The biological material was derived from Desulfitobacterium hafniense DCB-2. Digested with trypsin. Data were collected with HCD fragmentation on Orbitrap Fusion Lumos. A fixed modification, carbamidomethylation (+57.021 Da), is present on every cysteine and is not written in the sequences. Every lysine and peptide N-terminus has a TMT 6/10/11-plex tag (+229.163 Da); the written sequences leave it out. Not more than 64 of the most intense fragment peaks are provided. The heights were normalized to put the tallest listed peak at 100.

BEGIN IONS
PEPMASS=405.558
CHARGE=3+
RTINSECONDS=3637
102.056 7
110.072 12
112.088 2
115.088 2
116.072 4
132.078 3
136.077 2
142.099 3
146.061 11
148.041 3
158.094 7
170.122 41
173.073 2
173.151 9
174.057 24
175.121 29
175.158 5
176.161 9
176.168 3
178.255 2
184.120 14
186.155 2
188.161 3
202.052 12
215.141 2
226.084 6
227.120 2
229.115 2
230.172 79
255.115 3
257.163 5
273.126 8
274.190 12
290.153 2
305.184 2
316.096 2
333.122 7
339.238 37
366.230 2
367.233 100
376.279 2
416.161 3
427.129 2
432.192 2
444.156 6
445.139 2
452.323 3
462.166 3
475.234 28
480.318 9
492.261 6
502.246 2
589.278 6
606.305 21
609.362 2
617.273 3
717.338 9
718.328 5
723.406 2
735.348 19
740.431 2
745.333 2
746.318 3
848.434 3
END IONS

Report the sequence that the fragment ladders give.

In neutral form, the 3+ precursor at m/z 405.558 has a mass of 1213.652 Da.

The y series goes from the C-terminus, and its starting value is water plus a proton (19.018):
y1 175.121: +156.103 = R
y2 274.190: +99.069 = V
y(n) 492.261: +218.071 = a gap (could be A + M(+15.99), or M + S, in either order)
y(n) 606.305: +114.044 = N
y(n) 735.348: +129.043 = E
y(n) 848.434: +113.086 = L/I
Step from the last y ion to MH+: 366.23 = H with the terminal +229.16

b series, N-terminal residue first, counted from a proton (1.007):
b1 367.233: +366.226 = H with the terminal +229.16
b2 480.318: +113.085 = L/I
b3 609.362: +129.044 = E
b4 723.406: +114.044 = N
Delta (MH+ - H2O - last b): 473.24 = an unassigned stretch

The steps fix HLEN(218.071 Da)VR, where a mass stands for residues that they leave open. Mass does not tell L from I, so L stands for either.

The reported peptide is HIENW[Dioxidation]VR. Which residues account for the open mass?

218.071 Da is W[Dioxidation], whose residues add up to 218.069.
Its calculated mass is 1213.641 Da, and the precursor gives 1213.652.

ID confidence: 90%
Ion assignments: b1 = 367.23; tag ion = 230.17; a1 = 339.24; y1 = 175.12; y3-NH3 = 475.23; y4 = 606.31; y5 = 735.35; b1++ = 184.12; y2 = 274.19; imm H = 110.07; b2 = 480.32; y5-H2O = 717.34; y1-NH3 = 158.09; NW[Dioxidation] internal = 333.12; imm E = 102.06; y3 = 492.26; y4-NH3 = 589.28; ENW[Dioxidation]-H2O internal = 444.16; y2-NH3 = 257.16; y5-NH3 = 718.33; y6 = 848.43; a2 = 452.32; ENW[Dioxidation] internal = 462.17; b3 = 609.36; b4 = 723.41; imm R-NH3 = 112.09; NW[Dioxidation]V internal = 432.19; b3++ = 305.18